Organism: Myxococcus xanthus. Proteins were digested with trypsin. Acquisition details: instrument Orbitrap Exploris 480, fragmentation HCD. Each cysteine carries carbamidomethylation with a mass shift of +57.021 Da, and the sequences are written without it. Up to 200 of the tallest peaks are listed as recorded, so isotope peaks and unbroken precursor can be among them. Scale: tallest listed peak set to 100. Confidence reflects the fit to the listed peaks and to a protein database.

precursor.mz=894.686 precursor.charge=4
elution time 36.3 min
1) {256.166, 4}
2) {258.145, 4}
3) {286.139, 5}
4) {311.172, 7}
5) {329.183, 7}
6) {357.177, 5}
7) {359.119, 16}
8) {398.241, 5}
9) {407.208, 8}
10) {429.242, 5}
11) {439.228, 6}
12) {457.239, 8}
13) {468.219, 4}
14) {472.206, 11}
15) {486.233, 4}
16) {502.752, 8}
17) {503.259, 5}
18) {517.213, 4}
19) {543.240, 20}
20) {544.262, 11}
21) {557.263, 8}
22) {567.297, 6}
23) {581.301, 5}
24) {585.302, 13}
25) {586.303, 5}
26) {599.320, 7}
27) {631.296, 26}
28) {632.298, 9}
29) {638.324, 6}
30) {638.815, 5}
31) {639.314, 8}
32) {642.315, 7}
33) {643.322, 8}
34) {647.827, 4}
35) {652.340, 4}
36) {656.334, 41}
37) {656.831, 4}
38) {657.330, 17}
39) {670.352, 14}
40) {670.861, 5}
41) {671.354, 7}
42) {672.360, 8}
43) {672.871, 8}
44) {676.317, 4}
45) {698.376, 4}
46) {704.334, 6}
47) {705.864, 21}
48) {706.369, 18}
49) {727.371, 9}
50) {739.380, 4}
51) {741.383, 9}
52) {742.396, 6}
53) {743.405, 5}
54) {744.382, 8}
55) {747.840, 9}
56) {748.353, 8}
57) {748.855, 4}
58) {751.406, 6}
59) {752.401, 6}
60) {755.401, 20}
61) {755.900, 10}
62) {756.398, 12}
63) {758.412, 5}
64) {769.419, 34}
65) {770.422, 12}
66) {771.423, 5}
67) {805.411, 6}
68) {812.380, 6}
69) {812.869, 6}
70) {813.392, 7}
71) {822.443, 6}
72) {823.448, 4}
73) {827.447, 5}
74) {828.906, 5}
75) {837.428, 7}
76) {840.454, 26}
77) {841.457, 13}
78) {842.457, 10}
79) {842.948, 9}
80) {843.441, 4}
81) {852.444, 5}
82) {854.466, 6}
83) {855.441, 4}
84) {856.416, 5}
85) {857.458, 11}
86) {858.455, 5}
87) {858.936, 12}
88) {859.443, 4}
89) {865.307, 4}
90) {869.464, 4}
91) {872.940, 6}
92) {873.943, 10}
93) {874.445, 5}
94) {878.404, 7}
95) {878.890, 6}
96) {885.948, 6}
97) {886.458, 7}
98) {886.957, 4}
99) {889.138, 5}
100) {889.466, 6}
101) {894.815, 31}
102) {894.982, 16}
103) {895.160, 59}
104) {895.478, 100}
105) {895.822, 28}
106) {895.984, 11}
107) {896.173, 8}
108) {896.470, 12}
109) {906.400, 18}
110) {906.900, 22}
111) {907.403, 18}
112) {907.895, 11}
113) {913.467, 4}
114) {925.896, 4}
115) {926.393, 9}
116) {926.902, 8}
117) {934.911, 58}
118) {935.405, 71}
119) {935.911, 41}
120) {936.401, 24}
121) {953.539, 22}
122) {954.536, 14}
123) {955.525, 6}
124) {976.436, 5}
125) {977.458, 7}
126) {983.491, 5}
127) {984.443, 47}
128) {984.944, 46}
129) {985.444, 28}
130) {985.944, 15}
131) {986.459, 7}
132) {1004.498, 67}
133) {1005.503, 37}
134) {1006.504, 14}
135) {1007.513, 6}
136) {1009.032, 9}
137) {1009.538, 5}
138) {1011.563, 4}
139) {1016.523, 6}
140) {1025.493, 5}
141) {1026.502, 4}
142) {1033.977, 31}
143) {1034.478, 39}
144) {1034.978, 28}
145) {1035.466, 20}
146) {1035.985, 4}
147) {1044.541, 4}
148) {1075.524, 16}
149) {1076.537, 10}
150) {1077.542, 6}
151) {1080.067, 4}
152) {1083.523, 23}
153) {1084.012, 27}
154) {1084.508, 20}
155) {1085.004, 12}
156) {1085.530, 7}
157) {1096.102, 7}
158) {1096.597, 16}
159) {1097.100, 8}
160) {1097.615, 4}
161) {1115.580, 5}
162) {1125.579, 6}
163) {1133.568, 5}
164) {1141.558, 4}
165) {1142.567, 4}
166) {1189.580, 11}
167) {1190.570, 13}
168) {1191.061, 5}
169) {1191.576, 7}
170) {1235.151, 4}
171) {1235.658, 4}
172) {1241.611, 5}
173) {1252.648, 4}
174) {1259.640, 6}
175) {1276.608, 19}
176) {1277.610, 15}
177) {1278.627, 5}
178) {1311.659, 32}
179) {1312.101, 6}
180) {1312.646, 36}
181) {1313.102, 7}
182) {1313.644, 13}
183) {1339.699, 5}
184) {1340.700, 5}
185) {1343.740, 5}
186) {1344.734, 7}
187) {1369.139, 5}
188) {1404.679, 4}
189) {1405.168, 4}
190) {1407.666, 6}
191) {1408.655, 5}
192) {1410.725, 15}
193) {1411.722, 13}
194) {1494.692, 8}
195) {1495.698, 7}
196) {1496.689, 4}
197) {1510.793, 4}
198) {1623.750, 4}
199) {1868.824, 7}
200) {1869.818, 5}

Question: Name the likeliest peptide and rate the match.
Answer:
1) AVSAGAQAIALGDADVVVVGGMESMSNAPYISHTMR [very high]

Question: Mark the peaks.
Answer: 256.166 is internal AIA, 258.145 is b3+, 286.139 is internal LGD, 311.172 is b4-H2O+, 329.183 is b4+, 357.177 is internal ALGD, 359.119 is internal GDAD, 407.208 is y3+, 439.228 is b6-H2O+, 457.239 is b6+, 502.752 is y8++, 503.259 is y8++ isotope, 544.262 is y4+, 567.297 is b7-H2O+, 585.302 is b7+, 586.303 is b7+ isotope, 631.296 is y5+, 632.298 is y5+ isotope, 638.324 is b8-H2O+, 638.815 is y11++, 639.314 is b8-NH3+, 656.334 is b8+, 704.334 is y12++, 727.371 is y6-NH3+, 744.382 is y6+, 747.840 is y13++, 751.406 is b9-H2O+, 769.419 is b9+, 770.422 is b9+ isotope, 771.423 is b9+ 2nd isotope, 812.380 is y14++, 822.443 is b10-H2O+, 823.448 is b10-H2O+ isotope, 840.454 is b10+, 841.457 is b10+ isotope, 842.457 is b10+ 2nd isotope, 906.400 is y16++, 906.900 is y16++ isotope, 907.403 is y16++ 2nd isotope, 925.896 is y17-H2O++, 926.393 is y17-NH3++, 926.902 is y17-NH3++ isotope, 934.911 is y17++, 935.405 is y17++ isotope, 935.911 is y17++ 2nd isotope, 953.539 is b11+, 954.536 is b11+ isotope, 984.443 is y18++, 984.944 is y18++ isotope, 985.444 is y18++ 2nd isotope, 985.944 is y18++ 3rd isotope, 1004.498 is y8+, 1005.503 is y8+ isotope, 1006.504 is y8+ 2nd isotope, 1007.513 is y8+ 3rd isotope, 1033.977 is y19++, 1034.478 is y19++ isotope, 1034.978 is y19++ 2nd isotope, 1075.524 is y9+, 1083.523 is y20++, 1125.579 is b13+, 1189.580 is y10+, 1190.570 is y22++, 1191.061 is y22++ isotope, 1276.608 is y11+, 1277.610 is y11+ isotope, 1311.659 is b15+, 1312.101 is y25++, 1407.666 is y12+, 1410.725 is b16+, 1411.722 is b16+ isotope, 1494.692 is y13+, 1495.698 is y13+ isotope, 1496.689 is y13+ 2nd isotope, 1623.750 is y14+, 1868.824 is y17+, 1869.818 is y17+ isotope

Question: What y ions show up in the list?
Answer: y3, y4, y5, y6, y8, y9, y10, y11, y12, y13, y14, y16, y17, y18, y19, y20, y22 and y25.

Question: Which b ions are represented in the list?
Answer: b3, b4, b6, b7, b8, b9, b10, b11, b13, b15 and b16.

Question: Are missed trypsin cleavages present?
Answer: None were missed.